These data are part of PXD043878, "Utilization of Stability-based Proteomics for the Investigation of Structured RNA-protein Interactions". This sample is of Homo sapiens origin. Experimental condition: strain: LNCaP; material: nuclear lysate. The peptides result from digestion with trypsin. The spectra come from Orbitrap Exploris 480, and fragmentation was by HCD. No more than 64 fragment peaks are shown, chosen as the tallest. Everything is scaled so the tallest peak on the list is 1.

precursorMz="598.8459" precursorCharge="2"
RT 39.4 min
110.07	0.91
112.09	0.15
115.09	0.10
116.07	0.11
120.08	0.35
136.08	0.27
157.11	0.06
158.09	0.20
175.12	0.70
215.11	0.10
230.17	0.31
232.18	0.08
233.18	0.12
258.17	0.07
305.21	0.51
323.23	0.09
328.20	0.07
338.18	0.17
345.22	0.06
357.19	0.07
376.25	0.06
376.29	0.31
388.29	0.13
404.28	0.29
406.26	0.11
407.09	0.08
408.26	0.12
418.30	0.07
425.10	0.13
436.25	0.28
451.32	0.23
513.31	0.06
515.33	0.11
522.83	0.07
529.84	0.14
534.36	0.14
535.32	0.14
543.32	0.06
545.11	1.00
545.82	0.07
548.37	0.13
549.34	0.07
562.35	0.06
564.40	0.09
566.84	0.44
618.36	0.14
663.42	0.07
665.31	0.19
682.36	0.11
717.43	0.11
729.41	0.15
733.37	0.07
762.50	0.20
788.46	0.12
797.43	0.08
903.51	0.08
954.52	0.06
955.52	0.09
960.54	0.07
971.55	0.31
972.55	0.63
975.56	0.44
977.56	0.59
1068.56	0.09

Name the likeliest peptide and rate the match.
* (tmtpro)-VMM(ox)VALGR | 98%

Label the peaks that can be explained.
R-NH3 immonium (112.09) | y1-H2O (157.11) | y1-NH3 (158.09) | y1 (175.12) | y2-NH3 (215.11) | y5^2+ (258.17) | tag ion (305.21) | y3-NH3 (328.20) | y3 (345.22) | a1 (376.29) | b1 (404.28) | y5 (515.33) | b2 (535.32) | parent-CH4SO^2+ (566.84) | b3-CH4SO (618.36) | b3 (682.36) | b4-CH4SO (717.43) | y7-CH4SO (729.41) | b5-CH4SO (788.46)

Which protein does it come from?
mRNA turnover protein 4 homolog (MRTO4, Q9UKD2), residues 72 to 79.

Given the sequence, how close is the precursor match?
From the calculated m/z, 598.8444, an error of +2.6 ppm follows.

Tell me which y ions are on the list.
y1, y3 and y5.

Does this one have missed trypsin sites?
Zero.